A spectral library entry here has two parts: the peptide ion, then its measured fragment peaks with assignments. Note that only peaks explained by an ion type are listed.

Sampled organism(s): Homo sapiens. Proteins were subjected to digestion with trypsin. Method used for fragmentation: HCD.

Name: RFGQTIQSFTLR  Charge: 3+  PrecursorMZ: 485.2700
BEGIN PEAKS
120.081; I=47 = immonium F
175.119; I=44 = y1+
242.150; I=59 = IQ internal
288.202; I=14 = y2+
389.252; I=15 = y3+
489.259; I=41 = b4+
536.320; I=24 = y4+
562.309; I=29 = a5+
572.296; I=41 = b5-H2O+
590.305; I=100 = b5+
623.351; I=65 = y5+
675.393; I=15 = a6+
703.390; I=19 = b6+
733.400; I=20 = y6-H2O+
734.386; I=30 = y6-NH3+
751.410; I=99 = y6+
END PEAKS
Posterior probability: 0.99

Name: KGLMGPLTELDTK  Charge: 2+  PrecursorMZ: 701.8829
BEGIN PEAKS
129.103; I=65 = y1-H2O+
130.087; I=13 = y1-NH3+
147.114; I=31 = y1+
230.151; I=13 = y2-H2O+
248.162; I=100 = y2+
299.209; I=15 = b3+
363.191; I=16 = y3+
430.252; I=24 = b4+
487.268; I=13 = b5+
692.886; I=15 = precursor-H2O++
693.384; I=22 = precursor-NH3++
697.409; I=11 = b7+
706.363; I=11 = y6+
916.500; I=28 = y8+
927.496; I=12 = b9+
973.525; I=48 = y9+
1104.565; I=28 = y10+
1155.617; I=73 = b11+
1274.678; I=27 = y12+
END PEAKS
Posterior probability: 0.99

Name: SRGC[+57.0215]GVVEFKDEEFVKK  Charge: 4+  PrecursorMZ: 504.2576
BEGIN PEAKS
120.081; I=22 = immonium F
129.102; I=83 = y1-H2O+
130.086; I=11 = y1-NH3+
147.113; I=22 = y1+
201.123; I=13 = VE-CO internal
229.118; I=16 = VE internal
257.197; I=5 = y2-H2O+
275.208; I=21 = y2+
276.171; I=8 = FK internal
374.277; I=8 = y3+
461.190; I=10 = b4+
490.219; I=19 = a5+
518.214; I=100 = b5+
521.186; I=6 = DEEF internal
521.344; I=8 = y4+
589.287; I=37 = a6+
617.282; I=70 = b6+
640.831; I=6 = y10-H2O++
699.368; I=5 = y11++
716.349; I=9 = b7+
761.423; I=27 = y6-H2O+
779.435; I=7 = y6+
894.457; I=27 = y7+
1022.552; I=9 = y8+
1169.624; I=6 = y9+
END PEAKS
Posterior probability: 0.99